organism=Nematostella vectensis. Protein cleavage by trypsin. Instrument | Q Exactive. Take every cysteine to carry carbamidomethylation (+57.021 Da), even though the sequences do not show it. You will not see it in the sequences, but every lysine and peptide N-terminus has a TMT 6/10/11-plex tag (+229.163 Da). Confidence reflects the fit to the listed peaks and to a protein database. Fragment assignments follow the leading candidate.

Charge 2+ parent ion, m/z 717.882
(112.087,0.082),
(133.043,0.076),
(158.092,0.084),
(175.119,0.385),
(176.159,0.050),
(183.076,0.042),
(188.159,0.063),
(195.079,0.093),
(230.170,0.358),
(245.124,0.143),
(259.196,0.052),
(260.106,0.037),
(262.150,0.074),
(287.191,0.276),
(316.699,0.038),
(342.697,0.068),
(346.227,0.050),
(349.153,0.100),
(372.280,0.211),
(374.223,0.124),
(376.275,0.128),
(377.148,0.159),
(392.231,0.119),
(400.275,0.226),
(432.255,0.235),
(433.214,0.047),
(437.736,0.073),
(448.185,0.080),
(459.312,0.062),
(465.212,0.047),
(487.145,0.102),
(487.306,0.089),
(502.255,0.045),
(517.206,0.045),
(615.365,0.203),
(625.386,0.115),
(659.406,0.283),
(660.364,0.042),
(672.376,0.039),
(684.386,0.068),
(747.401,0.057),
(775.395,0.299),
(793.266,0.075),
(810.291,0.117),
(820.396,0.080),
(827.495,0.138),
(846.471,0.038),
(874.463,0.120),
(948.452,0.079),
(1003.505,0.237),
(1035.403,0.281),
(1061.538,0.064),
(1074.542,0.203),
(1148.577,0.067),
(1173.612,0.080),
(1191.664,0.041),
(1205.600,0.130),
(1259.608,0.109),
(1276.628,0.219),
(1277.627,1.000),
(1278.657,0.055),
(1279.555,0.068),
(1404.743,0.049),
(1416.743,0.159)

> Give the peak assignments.
y1 at 175.12, y2 at 262.15, y4 at 432.26, y6 at 660.36, y7 at 820.40, y8 at 948.45, y9 at 1061.54, y10 at 1148.58, b1 at 287.19, b2 at 374.22, b3 at 487.31, b4 at 615.37, b5 at 775.40, b6 at 874.46, b7 at 1003.51, b8 at 1074.54, b9 at 1173.61, y1-NH3 at 158.09, y2-NH3 at 245.12, a1 at 259.20, a2 at 346.23, a3 at 459.31, a5 at 747.40, a6 at 846.47, int QCVE at 517.21, imm. R-NH3 at 112.09, imm. C(cam) at 133.04, tag ion at 230.17

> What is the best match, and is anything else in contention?
* GSLQCVEAVSR - 99%

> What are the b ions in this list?
b1, b2, b3, b4, b5, b6, b7, b8 and b9.